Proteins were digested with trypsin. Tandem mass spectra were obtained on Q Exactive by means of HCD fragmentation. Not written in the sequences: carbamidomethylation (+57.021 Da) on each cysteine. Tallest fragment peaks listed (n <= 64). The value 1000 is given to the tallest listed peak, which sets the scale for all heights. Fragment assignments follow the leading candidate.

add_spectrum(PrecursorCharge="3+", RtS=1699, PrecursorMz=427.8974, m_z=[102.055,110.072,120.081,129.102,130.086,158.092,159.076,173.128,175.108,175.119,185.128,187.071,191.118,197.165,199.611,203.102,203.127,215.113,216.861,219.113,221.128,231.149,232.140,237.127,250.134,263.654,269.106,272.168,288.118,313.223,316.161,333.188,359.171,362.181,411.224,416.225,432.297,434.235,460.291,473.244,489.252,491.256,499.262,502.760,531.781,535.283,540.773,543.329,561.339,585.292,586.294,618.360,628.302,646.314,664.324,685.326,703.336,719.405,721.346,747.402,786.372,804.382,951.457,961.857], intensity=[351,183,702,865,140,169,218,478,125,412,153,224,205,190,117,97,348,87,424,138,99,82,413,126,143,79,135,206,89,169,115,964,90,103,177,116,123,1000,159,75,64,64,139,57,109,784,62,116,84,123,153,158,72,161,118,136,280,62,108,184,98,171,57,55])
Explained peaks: 175.12 [y1 +R]; 232.14 [y2 +G]; 333.19 [y3 +T]; 434.24 [y4 +T]; 535.28 [y5 +T]; 664.32 [y6 +E]; 721.35 [y7 +G]; 313.22 [b3 +KIA]; 460.29 [b4 +F]; 561.34 [b5 +T]; 618.36 [b6 +G]; 747.40 [b7 +E]; 158.09 [y1-NH3]; 215.11 [y2-NH3]; 316.16 [y3-NH3]; 416.23 [y4-H2O]; 646.31 [y6-H2O]; 703.34 [y7-H2O]; 804.38 [y8-H2O]; 951.46 [y9-H2O]; 543.33 [b5-H2O]; 272.17 [b5-H2O++]; 432.30 [a4]; 719.41 [a7]; 159.08 [internal-TG]; 175.11 [internal-TT-CO]; 185.13 [internal-IA]; 187.07 [internal-GE]; 191.12 [internal-AF-CO]; 203.10 [internal-TT]; 219.11 [internal-AF]; 288.12 [internal-TGE]; 102.06 [immonium E]; 120.08 [immonium F]
Likeliest peptide: KIAFTGETTTGR
ID confidence: 0.99
PTMs: none | Mass error: -1.6 ppm | Explained intensity: 63% | Backbone bonds with an ion: 9 of 11 | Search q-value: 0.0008